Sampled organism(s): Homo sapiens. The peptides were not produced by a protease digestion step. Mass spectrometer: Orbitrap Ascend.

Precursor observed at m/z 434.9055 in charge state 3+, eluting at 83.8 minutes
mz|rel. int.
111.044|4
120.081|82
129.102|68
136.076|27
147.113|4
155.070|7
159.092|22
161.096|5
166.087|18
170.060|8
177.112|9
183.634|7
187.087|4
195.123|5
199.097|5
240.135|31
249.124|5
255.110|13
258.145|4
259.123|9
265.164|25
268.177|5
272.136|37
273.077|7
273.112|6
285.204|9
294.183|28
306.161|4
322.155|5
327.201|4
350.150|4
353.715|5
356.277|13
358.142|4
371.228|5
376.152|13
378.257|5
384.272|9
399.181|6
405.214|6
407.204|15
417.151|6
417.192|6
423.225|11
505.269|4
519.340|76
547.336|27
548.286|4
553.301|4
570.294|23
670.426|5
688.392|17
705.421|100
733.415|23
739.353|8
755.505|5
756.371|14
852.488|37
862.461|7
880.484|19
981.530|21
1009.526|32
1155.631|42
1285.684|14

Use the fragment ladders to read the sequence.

From precursor m/z 434.9055 and charge 3+, the neutral mass comes to 1301.695 Da.

y series read C-terminus first; origin at water plus a proton (19.018):
y1 166.087: +147.069 = F
y2 294.183: +128.096 = K
y3 423.225: +129.042 = E
y4 570.294: +147.069 = F
y5 756.371: +186.077 = W
Gap from the last y ion to MH+: 546.33 = an unresolved gap

With a proton (1.007) as the starting point, the b ladder from the N-terminus reads:
b2 285.204: +284.197 = a gap that could be K + R
b3 384.272: +99.068 = V
b4 547.336: +163.064 = Y
b5 733.415: +186.079 = W
b6 880.484: +147.069 = F
b7 1009.526: +129.042 = E
MH+ less water exceeds the last b ion by 275.17, corresponding to a gap that could be F + K

The steps fix [gap 284.197]VYWFEKF, where a mass stands for residues that they leave open.

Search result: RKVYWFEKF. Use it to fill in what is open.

RK weighs 284.196, for the gap of 284.197.
Whole peptide: calculated 1301.692 Da, measured 1301.695.

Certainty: confident
Assignments: 120.081 (Imm-F), 136.076 (Imm-Y), 159.092 (Imm-W), 166.087 (y1), 183.634 (b3-H2O^2+), 265.164 (b4-H2O^2+), 268.177 (b2-NH3), 285.204 (b2), 294.183 (y2), 356.277 (a3), 384.272 (b3), 405.214 (y3-H2O), 423.225 (y3), 505.269 (b7^2+), 519.340 (a4), 547.336 (b4), 570.294 (y4), 705.421 (a5), 733.415 (b5), 739.353 (y5-NH3), 756.371 (y5), 852.488 (a6), 880.484 (b6), 981.530 (a7), 1009.526 (b7)